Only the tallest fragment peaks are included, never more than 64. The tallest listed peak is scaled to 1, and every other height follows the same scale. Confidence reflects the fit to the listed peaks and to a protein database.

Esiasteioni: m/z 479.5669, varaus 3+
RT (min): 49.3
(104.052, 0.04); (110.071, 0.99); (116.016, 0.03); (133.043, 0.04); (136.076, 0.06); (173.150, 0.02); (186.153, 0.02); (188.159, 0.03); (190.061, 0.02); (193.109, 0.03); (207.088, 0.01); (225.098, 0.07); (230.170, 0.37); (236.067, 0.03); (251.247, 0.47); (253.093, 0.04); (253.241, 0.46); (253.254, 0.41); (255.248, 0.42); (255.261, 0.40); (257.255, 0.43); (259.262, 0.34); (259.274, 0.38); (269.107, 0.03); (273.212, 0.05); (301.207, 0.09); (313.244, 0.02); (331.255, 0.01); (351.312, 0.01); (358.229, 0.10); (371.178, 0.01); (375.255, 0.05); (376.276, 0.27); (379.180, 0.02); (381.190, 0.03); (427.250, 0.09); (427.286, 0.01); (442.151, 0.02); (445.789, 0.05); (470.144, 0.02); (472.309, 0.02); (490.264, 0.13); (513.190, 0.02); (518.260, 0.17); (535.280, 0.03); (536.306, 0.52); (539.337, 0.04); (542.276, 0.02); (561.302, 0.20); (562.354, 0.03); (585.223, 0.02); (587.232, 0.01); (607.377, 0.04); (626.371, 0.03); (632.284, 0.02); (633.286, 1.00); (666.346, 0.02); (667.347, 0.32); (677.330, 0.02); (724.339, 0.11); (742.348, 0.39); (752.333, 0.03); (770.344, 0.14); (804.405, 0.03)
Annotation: y1 = 376.276; y2 = 536.306; y3 = 667.347; y4 = 804.405; b1 = 301.207; b2 = 358.229; b3 = 518.260; b4 = 633.286; b5 = 770.344; b5-H2O = 752.333; a1 = 273.212; a3 = 490.264; a5 = 742.348; DH-CO internal = 225.098; DH internal = 253.093; HM internal = 269.107; GC(cam)DH internal = 470.144; M immonium = 104.052; H immonium = 110.071; C(cam) immonium = 133.043; tag ion = 230.170
ID: (tmt)-AGC(cam)DHMC(cam)K(tmt)
Estimated confidence: 99%
Modifications: a TMT 6/10/11-plex tag on the N-terminus, carbamidomethylation on C3, carbamidomethylation on C7 and a TMT 6/10/11-plex tag on K8 | Formula: C52[13C]8H99N15[15N]2O17S3 | Theoretical neutral mass: 1435.6776 Da | Mass error: +0.9 ppm | Bond coverage: 7 of 7 | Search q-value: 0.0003 | Protein's organism: Mytilus galloprovincialis | Observed mass: 1435.679 Da | Stretches of unproven order: none

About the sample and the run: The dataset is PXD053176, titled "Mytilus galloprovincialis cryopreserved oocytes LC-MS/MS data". Species sampled: Mytilus galloprovincialis. The study tests how two cryoprotectants, dimethyl sulfoxide and ethylene glycol, affect Mediterranean mussel oocytes, either alone with flash freezing or followed by monitored slow freezing, against seawater controls. Oocytes from four females were split into five treatments. The 20 samples were TMT-labelled and pooled, so each run holds a mix of conditions. Sample details: material: oocytes; multiplexed conditions: seawater control, DMSO 1.5 M, ethylene glycol 1.5 M, each cryoprotectant with flash freezing or monitored slow freezing; fraction: 4. Cleaved with trypsin. MS used: LTQ Orbitrap Elite.